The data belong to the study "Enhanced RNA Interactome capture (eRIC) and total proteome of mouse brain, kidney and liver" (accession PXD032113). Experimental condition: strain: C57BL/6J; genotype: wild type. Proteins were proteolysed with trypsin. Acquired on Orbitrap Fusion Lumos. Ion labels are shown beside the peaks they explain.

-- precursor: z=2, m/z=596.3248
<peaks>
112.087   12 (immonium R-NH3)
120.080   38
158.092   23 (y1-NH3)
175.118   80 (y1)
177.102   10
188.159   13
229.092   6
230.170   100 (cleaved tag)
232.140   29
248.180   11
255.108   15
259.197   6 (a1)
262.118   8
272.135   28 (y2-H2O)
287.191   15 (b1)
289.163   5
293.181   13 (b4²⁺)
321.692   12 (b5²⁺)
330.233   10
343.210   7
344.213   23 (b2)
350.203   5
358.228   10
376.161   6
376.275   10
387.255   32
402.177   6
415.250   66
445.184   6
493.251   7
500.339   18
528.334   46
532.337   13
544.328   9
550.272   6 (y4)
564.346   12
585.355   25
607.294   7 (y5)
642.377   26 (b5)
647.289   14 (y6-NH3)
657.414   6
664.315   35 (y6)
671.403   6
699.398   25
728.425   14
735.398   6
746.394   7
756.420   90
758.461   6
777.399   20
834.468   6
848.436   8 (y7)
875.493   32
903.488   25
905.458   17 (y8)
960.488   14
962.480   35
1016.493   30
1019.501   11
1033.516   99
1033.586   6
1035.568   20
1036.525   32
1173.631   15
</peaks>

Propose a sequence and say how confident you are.
* (+229.16)-GGR(+28.03)GGLM(+15.99)DR: 0.90